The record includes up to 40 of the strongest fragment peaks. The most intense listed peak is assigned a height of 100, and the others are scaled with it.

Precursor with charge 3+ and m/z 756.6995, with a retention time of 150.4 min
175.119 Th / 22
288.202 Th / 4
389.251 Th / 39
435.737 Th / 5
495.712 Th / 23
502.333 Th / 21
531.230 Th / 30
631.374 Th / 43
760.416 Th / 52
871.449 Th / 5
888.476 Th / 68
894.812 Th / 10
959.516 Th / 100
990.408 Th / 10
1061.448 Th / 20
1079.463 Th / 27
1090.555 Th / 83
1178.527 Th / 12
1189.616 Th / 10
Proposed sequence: SPSYTEAQGSAVMAQEEITIR
Match confidence: near certain
Not ruled out: none
Mods: none
Chemical formula: C95H154N26O36S
Calculated monoisotopic mass: 2267.0740 Da
Precursor mass error: +1.2 ppm
Matched intensity: 89%
Bond coverage: 10 of 20
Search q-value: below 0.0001
Source protein: Arginine biosynthesis bifunctional protein ArgJ (argJ, P59612)
Residues: 355-375
Taxon: Pseudomonas putida
Measured neutral mass: 2267.077 Da
Stretches of unproven order: S1-A11
Interpreted peaks:
| m/z | ion |
|---|---|
| 175.119 | y(1) |
| 288.202 | y(2) |
| 389.251 | y(3) |
| 435.737 | y(7)-H2O²⁺ |
| 502.333 | y(4) |
| 631.374 | y(5) |
| 760.416 | y(6) |
| 871.449 | y(7)-NH3 |
| 888.476 | y(7) |
| 959.516 | y(8) |
| 990.408 | b(10)-H2O |
| 1061.448 | b(11)-H2O |
| 1079.463 | b(11) |
| 1090.555 | y(9) |
| 1178.527 | b(12) |
| 1189.616 | y(10) |

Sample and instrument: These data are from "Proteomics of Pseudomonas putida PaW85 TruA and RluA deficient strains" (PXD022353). The sample was prepared from Pseudomonas putida KT2440. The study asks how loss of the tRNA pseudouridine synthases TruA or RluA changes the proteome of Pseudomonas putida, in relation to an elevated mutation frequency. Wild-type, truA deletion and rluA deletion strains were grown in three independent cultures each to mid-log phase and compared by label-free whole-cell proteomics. The digest was prepared with trypsin. The data come from LTQ Orbitrap XL.